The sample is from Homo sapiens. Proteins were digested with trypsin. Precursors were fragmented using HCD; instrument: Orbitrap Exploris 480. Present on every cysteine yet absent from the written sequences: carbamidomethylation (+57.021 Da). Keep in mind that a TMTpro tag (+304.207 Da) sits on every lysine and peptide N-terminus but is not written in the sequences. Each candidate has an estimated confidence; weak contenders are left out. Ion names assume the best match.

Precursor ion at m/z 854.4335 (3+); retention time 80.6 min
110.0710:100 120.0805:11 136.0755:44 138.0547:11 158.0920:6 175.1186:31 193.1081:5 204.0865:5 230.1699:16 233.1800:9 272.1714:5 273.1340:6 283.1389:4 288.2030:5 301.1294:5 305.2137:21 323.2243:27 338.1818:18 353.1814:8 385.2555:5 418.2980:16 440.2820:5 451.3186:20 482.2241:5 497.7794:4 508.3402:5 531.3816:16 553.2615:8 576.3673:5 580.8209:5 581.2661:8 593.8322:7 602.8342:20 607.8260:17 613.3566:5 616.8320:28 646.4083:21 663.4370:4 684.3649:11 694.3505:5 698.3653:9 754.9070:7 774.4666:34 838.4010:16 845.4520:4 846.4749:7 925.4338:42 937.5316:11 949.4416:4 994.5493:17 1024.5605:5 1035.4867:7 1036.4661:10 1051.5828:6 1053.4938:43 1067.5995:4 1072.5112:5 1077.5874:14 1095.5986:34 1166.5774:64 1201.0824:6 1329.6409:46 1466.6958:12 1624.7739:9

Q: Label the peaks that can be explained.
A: y1 +R 175.1186; y2 +Y 338.1818; y5 +GGE 581.2661; y6 +L 694.3505; y8 +GS 838.4010; y9 +S 925.4338; y10 +Q 1053.4938; y11 +L 1166.5774; y12 +Y 1329.6409; y13 +H 1466.6958; y15 +GT 1624.7739; y19++ 1072.5112; b1 +L 418.2980; b2 +I 531.3816; b3 +D 646.4083; b4 +Q 774.4666; b5 +Y 937.5316; b6 +G 994.5493; b7 +T 1095.5986; b8++ +H 616.8320; b9++ +Y 698.3653; b10++ +L 754.9070; y1-NH3 158.0920; y10-H2O 1035.4867; y10-NH3 1036.4661; y17-H2O++ 949.4416; b7-H2O 1077.5874; b8-H2O++ 607.8260; a7 1067.5995; HY-CO internal 273.1340; HY internal 301.1294; Imm-H 110.0710; Imm-Y 136.0755; whole tag 305.2137

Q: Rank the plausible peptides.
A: LIDQYGTHYLQSGSLGGEYR (prob. 99%)

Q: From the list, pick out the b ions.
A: b1, b2, b3, b4, b5, b6, b7, b8, b9 and b10.